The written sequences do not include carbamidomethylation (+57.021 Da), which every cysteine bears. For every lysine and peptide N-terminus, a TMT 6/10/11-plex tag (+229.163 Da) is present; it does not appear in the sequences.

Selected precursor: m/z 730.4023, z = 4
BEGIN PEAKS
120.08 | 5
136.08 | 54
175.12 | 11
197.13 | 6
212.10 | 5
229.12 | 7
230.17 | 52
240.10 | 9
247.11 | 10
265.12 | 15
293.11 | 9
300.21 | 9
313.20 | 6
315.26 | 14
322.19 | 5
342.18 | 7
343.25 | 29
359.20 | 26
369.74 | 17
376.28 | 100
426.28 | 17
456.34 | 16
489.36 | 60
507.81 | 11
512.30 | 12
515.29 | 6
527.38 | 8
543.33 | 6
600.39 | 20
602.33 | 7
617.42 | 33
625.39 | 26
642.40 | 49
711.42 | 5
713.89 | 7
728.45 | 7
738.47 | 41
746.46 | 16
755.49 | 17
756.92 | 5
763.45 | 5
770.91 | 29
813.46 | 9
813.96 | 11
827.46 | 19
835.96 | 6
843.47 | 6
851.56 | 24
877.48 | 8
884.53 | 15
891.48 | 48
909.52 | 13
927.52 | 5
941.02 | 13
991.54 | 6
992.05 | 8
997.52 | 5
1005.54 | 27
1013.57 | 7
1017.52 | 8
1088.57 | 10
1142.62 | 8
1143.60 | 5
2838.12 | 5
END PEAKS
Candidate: IIADLEEEQRNLQVEYEQLK
Confidence: 99%
Mods: only the fixed ones | Chemical formula: C123[13C]8H214N30[15N]2O42 | Theoretical neutral mass: 2917.5802 Da | Matched intensity: 65% | Protein's organism: Homo sapiens
Assignments: Y immonium 136.08; int. DL 229.12; intact tag 230.17; int. EY-CO 265.12; int. EY 293.11; a1 315.26; b1 343.25; y1 376.28; b2 456.34; y2 489.36; b3 527.38; y3-NH3 600.39; y3 617.42; b4 642.40; b10^2+ 713.89; y4-H2O 728.45; y4 746.46; b5 755.49; b11^2+ 770.91; b12^2+ 827.46; b6 884.53; b13^2+ 891.48; y5 909.52; b14^2+ 941.02; b15^2+ 1005.54; b7 1013.57; b8 1142.62

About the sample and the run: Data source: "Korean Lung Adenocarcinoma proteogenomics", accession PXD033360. Derived from Homo sapiens. The sample: material: lung tissue; clinical group: never-smoker lung adenocarcinoma without EGFR or ALK alteration; extract: tryptic peptides, high-pH reversed-phase fraction, global proteome; fraction: 5. The peptides come from proteins digested with trypsin. The instrument in this experiment was Q Exactive; ions were fragmented by HCD.